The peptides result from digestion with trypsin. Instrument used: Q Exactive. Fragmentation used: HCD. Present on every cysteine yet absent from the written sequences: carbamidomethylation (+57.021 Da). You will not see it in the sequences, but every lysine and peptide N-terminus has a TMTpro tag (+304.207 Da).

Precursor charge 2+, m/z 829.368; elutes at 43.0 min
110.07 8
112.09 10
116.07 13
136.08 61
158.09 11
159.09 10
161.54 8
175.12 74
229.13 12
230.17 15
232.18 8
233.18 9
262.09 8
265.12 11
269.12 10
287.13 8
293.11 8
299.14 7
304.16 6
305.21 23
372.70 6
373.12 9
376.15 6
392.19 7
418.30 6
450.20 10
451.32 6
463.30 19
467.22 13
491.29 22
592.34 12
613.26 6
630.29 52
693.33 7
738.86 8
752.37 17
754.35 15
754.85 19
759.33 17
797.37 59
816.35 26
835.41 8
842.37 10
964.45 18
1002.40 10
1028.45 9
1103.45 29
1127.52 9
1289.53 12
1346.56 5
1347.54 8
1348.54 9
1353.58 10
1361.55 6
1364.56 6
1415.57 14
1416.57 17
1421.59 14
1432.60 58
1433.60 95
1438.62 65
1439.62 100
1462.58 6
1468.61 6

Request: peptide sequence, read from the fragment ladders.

Precursor: m/z 829.368; charge: 2+; neutral mass: 1656.721 Da.

y-ion ladder, read starting at the C-terminus, from H2O plus a proton (19.018):
y1 175.12: +156.10 = R
y2 304.16: +129.04 = E
y3 467.22: +163.06 = Y
y4 630.29: +163.07 = Y
y5 759.33: +129.04 = E
From the last y ion up to MH+: 898.40 = an unread stretch

From a start of one proton (1.007), the b ions read from the N-terminal end:
b1 491.29: +490.28 = W with the terminal +304.21
b2 592.34: +101.05 = T
b3 752.37: +160.03 = C(+57.02)
b5 1028.45: +276.08 = tentatively E + M(+15.99), order unknown

Joining the ladders at b 752.37 and y 759.33: 147.04 = M(+15.99)

With a calculated mass of 1656.724 Da, WTCM[Oxidation]EYYER is the matched peptide.

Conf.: 0.99
Peak assignments: 112.09 imm. R-NH3, 136.08 imm. Y, 158.09 y1-NH3, 159.09 imm. W, 175.12 y1, 287.13 y2-NH3, 304.16 y2, 305.21 intact tag, 450.20 y3-NH3, 463.30 a1, 467.22 y3, 491.29 b1, 592.34 b2, 613.26 y4-NH3, 630.29 y4, 752.37 b3, 759.33 y5, 797.37 precursor-CH4SO(2+), 835.41 b4-CH4SO, 842.37 y6-CH4SO, 964.45 b5-CH4SO, 1002.40 y7-CH4SO, 1028.45 b5, 1103.45 y8-CH4SO, 1127.52 b6-CH4SO